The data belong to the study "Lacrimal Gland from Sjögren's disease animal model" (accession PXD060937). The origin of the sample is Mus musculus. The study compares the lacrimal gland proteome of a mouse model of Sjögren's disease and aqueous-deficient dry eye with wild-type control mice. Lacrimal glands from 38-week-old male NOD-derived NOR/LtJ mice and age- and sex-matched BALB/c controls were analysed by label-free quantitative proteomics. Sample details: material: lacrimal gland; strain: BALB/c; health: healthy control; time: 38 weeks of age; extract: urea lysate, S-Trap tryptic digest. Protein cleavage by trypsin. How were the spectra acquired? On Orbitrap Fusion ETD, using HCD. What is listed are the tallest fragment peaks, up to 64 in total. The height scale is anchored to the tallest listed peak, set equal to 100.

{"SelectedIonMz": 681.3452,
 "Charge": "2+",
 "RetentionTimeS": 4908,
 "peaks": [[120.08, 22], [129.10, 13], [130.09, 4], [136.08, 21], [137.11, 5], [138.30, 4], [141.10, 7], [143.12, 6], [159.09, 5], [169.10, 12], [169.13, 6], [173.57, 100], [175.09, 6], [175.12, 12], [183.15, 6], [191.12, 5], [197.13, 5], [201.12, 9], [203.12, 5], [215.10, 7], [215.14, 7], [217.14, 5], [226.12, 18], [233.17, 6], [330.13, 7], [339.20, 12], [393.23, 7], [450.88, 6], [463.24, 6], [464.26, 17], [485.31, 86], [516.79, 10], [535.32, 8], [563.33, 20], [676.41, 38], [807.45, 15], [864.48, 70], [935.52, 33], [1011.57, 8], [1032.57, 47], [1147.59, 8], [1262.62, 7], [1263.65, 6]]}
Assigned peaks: {"175.12": "y1 +R", "393.23": "y3 +AF", "464.26": "y4 +A", "563.33": "y5 +V", "676.41": "y6 +L", "807.45": "y7 +M", "864.48": "y8 +G", "935.52": "y9 +A", "1032.57": "y10 +P", "516.79": "y10(2+)", "1147.59": "y11 +D", "1262.62": "y12 +D", "215.10": "b2 +VD", "330.13": "b3 +D", "141.10": "int(PA-28)", "169.10": "int(PA)", "226.12": "int(PAG)", "120.08": "imm. F"}
Proposed peptide: VDDPAGMLVAAFR (secure, 99%)
Modifications: none
Error: -3.7 ppm
Matched intensity: 51%
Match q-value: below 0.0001
Order not fixed by the main ion series: A11-F12